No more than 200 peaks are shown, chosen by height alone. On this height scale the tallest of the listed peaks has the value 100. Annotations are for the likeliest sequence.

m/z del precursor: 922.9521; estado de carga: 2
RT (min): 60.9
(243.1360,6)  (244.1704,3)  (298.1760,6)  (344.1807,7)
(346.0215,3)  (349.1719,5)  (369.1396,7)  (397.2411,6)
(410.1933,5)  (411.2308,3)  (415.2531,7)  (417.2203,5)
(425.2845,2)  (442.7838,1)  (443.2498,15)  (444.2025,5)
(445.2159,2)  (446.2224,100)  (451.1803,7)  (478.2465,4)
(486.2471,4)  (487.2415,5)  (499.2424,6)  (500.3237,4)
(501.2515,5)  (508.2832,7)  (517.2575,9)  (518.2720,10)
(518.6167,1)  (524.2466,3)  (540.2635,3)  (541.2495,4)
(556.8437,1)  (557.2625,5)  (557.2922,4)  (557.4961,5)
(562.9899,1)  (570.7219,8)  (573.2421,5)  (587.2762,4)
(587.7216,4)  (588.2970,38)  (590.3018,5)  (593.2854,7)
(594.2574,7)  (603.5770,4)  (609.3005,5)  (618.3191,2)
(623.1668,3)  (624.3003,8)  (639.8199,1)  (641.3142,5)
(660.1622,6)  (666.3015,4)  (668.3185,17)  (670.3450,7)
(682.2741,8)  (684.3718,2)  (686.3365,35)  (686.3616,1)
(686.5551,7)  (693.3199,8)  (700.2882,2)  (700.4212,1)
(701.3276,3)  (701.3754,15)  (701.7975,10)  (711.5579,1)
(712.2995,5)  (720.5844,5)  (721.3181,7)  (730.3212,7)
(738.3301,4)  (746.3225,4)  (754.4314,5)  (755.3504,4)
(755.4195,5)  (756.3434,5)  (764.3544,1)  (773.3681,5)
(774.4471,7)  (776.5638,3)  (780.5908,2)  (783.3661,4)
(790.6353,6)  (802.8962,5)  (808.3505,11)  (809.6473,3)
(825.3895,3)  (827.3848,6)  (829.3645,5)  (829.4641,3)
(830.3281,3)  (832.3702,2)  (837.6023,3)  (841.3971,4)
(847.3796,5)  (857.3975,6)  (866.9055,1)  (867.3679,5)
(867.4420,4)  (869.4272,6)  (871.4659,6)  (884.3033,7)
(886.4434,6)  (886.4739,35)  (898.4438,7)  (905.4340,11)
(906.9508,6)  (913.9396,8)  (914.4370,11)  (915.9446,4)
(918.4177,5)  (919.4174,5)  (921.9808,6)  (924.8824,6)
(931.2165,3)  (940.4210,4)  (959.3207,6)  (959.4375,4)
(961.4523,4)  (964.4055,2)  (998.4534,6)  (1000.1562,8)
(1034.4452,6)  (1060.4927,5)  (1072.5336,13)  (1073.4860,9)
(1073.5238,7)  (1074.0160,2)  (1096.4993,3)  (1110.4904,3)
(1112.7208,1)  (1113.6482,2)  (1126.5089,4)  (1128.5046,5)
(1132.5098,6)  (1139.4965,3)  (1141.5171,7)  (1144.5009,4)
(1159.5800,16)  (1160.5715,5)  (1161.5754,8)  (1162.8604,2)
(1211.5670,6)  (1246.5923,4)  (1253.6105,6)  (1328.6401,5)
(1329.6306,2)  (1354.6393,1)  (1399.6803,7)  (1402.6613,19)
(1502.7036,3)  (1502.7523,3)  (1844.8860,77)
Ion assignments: y3 349.1719 | y4 446.2224 | y5 517.2575 | y6 588.2970 | y7 701.3754 | y9 886.4739 | y10 1072.5336 | y11 1159.5800 | y13 1402.6613 | b2 243.1360 | b3 344.1807 | b4 443.2498 | b5 557.2922 | b6 686.3365 | b7 773.3681 | b8 959.4375 | b9 1073.4860 | b12 1328.6401 | b13 1399.6803 | y5-H2O 499.2424 | y9-NH3 869.4272 | y13-NH3++ 693.3199 | y16-H2O++ 857.3975 | b5-NH3 540.2635 | b6-H2O 668.3185 | b7-H2O 755.3504 | b7-NH3 756.3434 | b10-H2O 1126.5089 | a4 415.2531 | prec-H2O++ 913.9396 | prec-NH3++ 914.4370
Candidates:
* IETVNESWNALAAPSDK [99%]
PTMs: none; Elemental formula: C80H125N21O29; Precursor mass error: -3.0 ppm; Matched intensity: 41%; Backbone bonds with an ion: 13 of 16; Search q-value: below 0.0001; From protein: Cytoplasmic aconitate hydratase (ACO1, Q0VCU1); Organism: Bos taurus; Residues whose order the peaks leave open: I1-E2, S15-K17

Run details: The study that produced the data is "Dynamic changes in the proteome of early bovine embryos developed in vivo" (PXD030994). The sample material stems from Bos taurus. The digest was prepared with trypsin. Measured on timsTOF Pro.